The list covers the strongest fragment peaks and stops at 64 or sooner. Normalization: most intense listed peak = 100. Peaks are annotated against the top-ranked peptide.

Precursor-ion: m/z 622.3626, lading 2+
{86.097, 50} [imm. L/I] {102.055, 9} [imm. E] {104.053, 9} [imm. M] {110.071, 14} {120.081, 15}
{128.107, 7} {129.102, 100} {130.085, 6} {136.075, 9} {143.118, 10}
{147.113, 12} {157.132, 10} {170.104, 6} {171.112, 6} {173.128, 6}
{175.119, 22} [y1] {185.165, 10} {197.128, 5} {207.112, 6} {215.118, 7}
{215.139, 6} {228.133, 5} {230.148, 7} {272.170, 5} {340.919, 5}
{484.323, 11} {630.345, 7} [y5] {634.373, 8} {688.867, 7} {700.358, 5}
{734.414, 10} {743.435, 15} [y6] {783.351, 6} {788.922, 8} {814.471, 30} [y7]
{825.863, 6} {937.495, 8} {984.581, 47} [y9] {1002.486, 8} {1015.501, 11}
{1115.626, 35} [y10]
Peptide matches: {"KMGLAINELVR": "99%"}
Molecular formula: C54H98N16O15S
Calculated monoisotopic mass: 1242.7118 Da
Precursor error: -0.9 ppm
Matched intensity: 40%
Bonds covered: 6 of 10
Protein: Urocanate hydratase (hutU, A0ABM5M2R1)
Neutral mass: 1242.711 Da

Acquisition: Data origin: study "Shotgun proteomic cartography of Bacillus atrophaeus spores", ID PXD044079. Organism of origin: Bacillus atrophaeus ATCC 9372. Sample conditions: strain: ATCC 9372; material: spores; extract: SDS-PAGE single band, trypsin digest. Proteins were subjected to digestion with trypsin. Instrument | Q Exactive HF.